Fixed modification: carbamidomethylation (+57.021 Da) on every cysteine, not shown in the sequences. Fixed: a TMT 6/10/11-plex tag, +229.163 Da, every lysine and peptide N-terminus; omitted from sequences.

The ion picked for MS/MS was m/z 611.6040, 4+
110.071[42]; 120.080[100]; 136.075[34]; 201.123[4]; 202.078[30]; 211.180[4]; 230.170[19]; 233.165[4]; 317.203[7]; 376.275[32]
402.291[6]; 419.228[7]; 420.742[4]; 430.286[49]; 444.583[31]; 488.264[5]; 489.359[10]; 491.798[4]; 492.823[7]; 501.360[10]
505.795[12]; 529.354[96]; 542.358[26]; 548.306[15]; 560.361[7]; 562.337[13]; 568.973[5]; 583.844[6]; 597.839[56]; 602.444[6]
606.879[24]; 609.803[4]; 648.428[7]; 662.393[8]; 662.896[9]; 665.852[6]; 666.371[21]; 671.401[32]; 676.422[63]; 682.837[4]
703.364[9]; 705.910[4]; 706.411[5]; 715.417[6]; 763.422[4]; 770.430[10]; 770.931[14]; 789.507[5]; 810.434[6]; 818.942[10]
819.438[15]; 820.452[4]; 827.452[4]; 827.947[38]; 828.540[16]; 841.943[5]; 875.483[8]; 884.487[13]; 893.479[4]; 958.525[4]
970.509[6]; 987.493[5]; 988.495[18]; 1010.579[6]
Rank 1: SLVFLN(-nh3)ESEEVRPELIK
Reliability: possible
Ion assignments: {"120.080": "imm F", "230.170": "intact tag", "317.203": "b1", "376.275": "y1", "402.291": "a2", "430.286": "b2", "489.359": "y2", "492.823": "y6^2+", "501.360": "a3", "529.354": "b3", "542.358": "y7^2+", "602.444": "y3", "606.879": "y8^2+", "648.428": "a4", "662.393": "y9-18^2+", "662.896": "y9-18^2+ iso1", "671.401": "y9^2+", "676.422": "b4", "705.910": "y10-18^2+", "706.411": "y10-18^2+ iso1", "770.430": "y11-18^2+", "770.931": "y11-17^2+", "789.507": "b5", "818.942": "y12-18^2+", "819.438": "y12-17^2+", "827.947": "y12^2+", "828.540": "y5", "875.483": "y13-18^2+", "884.487": "y13^2+"}

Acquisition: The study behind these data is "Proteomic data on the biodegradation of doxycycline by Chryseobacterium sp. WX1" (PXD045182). Derived from Chryseobacterium sp. P567. Sample details: strain: WX1; material: cells; time: 24 h; medium: doxycycline degradation medium. Protease for the digest: trypsin. Instrument: Orbitrap Exploris 480 (fragmentation by HCD).